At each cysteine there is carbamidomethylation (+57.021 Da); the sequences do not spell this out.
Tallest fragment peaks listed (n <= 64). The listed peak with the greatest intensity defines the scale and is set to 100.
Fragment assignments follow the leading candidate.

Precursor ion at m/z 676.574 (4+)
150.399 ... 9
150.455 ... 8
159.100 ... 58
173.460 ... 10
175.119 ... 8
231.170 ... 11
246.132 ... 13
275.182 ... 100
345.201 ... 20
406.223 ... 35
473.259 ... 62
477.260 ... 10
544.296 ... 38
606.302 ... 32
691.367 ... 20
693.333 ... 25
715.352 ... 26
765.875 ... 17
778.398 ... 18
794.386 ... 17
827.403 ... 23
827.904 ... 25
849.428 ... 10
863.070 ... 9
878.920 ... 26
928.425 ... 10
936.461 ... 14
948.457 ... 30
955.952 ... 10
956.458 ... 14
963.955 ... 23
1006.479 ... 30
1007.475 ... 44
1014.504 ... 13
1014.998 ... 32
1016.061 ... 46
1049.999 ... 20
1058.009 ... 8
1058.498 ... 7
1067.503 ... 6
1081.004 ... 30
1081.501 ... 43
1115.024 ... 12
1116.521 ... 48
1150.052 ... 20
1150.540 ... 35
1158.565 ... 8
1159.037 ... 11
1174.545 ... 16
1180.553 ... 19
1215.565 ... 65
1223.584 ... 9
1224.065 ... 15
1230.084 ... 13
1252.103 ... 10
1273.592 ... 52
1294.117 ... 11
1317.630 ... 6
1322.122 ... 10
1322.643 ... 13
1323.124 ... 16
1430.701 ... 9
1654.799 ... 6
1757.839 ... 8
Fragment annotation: 275.182 c2 | 1215.565 z23^2 | 473.259 z4 | 159.100 z1 | 1273.592 c24^2 | 1116.521 c21^2 | 1007.475 c19^2 | 1081.501 c20^2+i | 544.296 z5 | 406.223 c3 | 606.302 c5 | 948.457 c9 | 1006.479 z19^2 | 1081.004 c20^2 | 715.352 z13^2 | 878.920 z16^2 | 693.333 c6 | 827.904 c15^2+i | 963.955 c18^2 | 827.403 c15^2 | 1150.052 z22^2 | 345.201 z3 | 1049.999 z20^2 | 691.367 z6 | 1180.553 c22^2 | 778.398 z7 | 794.386 c7 | 765.875 z14^2 | 1174.545 c11 | 936.461 z9 | 956.458 z18^2+i | 246.132 z2 | 1230.084 c23^2 | 477.260 c4 | 849.428 z8 | 955.952 z18^2 | 928.425 c17^2 | 1430.701 z13+H | 175.119 y1 | 1757.839 z16+H
Top hit: TRMAESTGPEPTQLHDSASFAQVSR
Posterior probability: 99%
Could also be: none close
Modified residues: none
Molecular formula: C112H179N35O41S
Monoisotopic mass: 2702.2718 Da
Explained intensity: 77%
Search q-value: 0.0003
Neutral mass: 2702.267 Da

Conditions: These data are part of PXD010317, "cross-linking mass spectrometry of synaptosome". Sample origin: Mus musculus. Recorded for this sample: run type: fraction series; strain: C57BL/6; material: hippocampus; extract: synaptosome fraction; treatment: DSSO cross-linking; fraction: SCX fraction 17. The protease here was trypsin. These are ETD spectra acquired on LTQ Orbitrap Elite.